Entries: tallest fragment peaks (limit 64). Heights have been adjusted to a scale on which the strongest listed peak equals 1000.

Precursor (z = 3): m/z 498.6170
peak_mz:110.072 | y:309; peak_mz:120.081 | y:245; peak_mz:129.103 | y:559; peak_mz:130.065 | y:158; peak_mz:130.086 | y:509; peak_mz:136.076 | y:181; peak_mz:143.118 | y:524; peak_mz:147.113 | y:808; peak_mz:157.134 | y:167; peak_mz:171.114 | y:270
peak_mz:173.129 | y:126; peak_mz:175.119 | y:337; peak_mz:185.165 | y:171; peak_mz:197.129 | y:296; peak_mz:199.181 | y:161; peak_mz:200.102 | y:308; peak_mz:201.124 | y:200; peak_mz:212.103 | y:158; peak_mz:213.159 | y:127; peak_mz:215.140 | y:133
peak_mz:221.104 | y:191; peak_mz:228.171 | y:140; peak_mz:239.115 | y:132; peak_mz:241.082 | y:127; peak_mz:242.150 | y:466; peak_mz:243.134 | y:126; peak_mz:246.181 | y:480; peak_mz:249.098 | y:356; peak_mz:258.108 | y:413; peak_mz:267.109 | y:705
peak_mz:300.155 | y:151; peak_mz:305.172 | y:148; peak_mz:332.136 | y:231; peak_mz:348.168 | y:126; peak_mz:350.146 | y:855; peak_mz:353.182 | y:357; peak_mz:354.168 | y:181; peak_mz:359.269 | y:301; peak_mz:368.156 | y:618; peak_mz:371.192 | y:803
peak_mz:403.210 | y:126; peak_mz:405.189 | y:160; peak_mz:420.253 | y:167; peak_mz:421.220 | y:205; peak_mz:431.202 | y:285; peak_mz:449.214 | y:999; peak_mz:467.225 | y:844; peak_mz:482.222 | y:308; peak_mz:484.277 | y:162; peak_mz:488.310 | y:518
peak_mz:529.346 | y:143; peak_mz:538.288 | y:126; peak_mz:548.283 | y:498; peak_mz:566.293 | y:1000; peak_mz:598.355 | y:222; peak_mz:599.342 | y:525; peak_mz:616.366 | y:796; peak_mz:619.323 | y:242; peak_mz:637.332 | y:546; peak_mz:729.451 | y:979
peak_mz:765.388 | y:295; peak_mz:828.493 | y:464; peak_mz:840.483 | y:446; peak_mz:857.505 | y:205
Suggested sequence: EHTVVAQLQELVK, probability 0.50; EHTVVAQIQELVK, probability 0.50
These differ only by I and L, which have the same mass.
What each peak is for the first candidate: 110.07 [imm. H], 129.10 [y1-H2O], 130.09 [y1-NH3], 143.12 [int(VA-CO)], 147.11 [y1], 171.11 [int(VA)], 173.13 [int(TV-CO)], 185.17 [int(LV-CO)], 200.10 [int(AQ)], 201.12 [int(TV)], 213.16 [int(LV)], 215.14 [int(EL-CO)], 228.17 [y2-H2O], 239.12 [a2], 242.15 [int(QL)], 243.13 [int(EL)], 246.18 [y2], 249.10 [b2-H2O], 258.11 [int(QE)], 267.11 [b2], 350.15 [b3-H2O], 353.18 [int(LQE-H2O)], 359.27 [y3], 368.16 [b3], 371.19 [int(LQE)], 420.25 [y7-H2O^2+], 449.21 [b4-H2O], 467.23 [b4], 484.28 [int(LQEL)], 488.31 [y4], 548.28 [b5-H2O], 566.29 [b5], 598.36 [y5-H2O], 599.34 [y5-NH3], 616.37 [y5], 619.32 [b6-H2O], 637.33 [b6], 729.45 [y6], 765.39 [b7], 840.48 [y7-NH3], 857.51 [y7]

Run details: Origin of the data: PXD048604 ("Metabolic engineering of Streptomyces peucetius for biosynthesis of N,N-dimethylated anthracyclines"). The analysed material came from Streptomyces peucetius subsp. caesius. Cleaved with trypsin. These are HCD spectra acquired on Q Exactive HF.